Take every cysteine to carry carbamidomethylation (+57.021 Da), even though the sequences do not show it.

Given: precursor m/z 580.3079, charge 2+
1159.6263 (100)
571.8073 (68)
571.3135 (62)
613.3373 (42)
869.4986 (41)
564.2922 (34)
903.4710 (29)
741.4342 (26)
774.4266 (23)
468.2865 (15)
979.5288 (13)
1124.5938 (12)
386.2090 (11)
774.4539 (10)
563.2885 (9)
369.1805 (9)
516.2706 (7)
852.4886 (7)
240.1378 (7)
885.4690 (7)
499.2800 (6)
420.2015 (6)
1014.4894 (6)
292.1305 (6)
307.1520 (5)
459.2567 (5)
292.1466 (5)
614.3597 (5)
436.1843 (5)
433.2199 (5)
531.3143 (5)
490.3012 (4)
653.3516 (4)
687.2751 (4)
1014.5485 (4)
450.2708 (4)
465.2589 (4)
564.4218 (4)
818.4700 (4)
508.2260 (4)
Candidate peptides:
1) QKEPLKECK (prob. 0.99)
Mods: only the fixed ones
Chemical formula: C49H86N14O16S
Mass error: -4.7 ppm
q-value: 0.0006
Precursor neutral mass: 1158.601 Da
Stretches of unproven order: Q1-K2, P4-L5, C8-K9
Fragment annotation:
240.1378,b2-NH3
307.1520,y2
369.1805,b3-NH3
386.2090,b3
436.1843,y3
465.2589,b4-H2O
468.2865,KEPL internal
564.2922,y4
571.3135,parent-H2O^2
571.8073,parent-NH3^2
774.4266,y6
885.4690,y7-H2O
903.4710,y7
1014.5485,y8-NH3
1159.6263,parent

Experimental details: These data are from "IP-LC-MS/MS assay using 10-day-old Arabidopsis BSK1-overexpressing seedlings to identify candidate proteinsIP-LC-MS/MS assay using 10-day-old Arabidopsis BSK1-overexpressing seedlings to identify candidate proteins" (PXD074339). Taxonomy: Arabidopsis thaliana. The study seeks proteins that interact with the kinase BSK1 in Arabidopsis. Sample conditions: material: seedlings; time: 10 days; extract: anti-GFP immunoprecipitation. Proteins were proteolysed with trypsin. Precursors were fragmented using CID; instrument: timsTOF Pro.